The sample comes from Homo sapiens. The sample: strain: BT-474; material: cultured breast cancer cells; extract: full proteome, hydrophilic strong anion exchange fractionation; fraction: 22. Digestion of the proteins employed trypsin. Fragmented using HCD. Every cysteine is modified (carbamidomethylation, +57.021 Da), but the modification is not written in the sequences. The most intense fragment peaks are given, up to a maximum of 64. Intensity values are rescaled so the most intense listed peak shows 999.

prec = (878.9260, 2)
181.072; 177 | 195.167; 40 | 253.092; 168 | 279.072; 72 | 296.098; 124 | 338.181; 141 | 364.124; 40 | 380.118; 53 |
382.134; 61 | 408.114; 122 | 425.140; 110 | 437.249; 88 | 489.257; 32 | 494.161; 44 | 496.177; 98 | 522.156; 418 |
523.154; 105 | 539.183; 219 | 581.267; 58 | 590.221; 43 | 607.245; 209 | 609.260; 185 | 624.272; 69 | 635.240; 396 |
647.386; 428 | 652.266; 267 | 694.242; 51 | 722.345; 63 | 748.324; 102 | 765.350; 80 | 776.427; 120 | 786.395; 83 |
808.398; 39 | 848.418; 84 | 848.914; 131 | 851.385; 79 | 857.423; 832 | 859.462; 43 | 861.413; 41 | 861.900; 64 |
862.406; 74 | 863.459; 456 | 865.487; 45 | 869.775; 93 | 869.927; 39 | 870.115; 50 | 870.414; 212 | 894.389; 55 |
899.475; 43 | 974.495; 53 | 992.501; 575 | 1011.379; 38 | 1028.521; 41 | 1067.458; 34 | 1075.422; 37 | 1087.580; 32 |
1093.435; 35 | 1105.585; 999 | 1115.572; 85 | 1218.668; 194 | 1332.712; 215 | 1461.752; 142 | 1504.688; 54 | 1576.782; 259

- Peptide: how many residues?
  14 amino acid residues.

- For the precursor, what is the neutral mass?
  From (m/z − 1.00728) × 2 we get 1755.837 Da.

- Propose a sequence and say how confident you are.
  [Carbamyl]-HDENILESEPIVYR
How sure: 0.99

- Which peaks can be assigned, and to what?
  y2 338.181
y3 437.249
y5 647.386
y6 776.427
y7 863.459
y8 992.501
y9 1105.585
y10 1218.668
y11 1332.712
y12 1461.752
y13 1576.782
b1 181.072
b2 296.098
b3 425.140
b4 539.183
b5 652.266
b6 765.350
b7 894.389
y8-H2O 974.495
y9-H2O 1087.580
b4-NH3 522.156
b5-NH3 635.240
b6-NH3 748.324
b9-NH3 1093.435
a5 624.272
parent-H2O(2+) 869.927
parent-NH3(2+) 870.414

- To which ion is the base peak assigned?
  Assignment for m/z 1105.585: y9, i.e. the last 9 residues (LESEPIVYR), charge 1+.

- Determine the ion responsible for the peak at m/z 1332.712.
  At m/z 1332.712: y11, corresponding to the last 11 residues (NILESEPIVYR), charge 1+.

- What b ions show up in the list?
  b1, b2, b3, b4, b5, b6 and b7.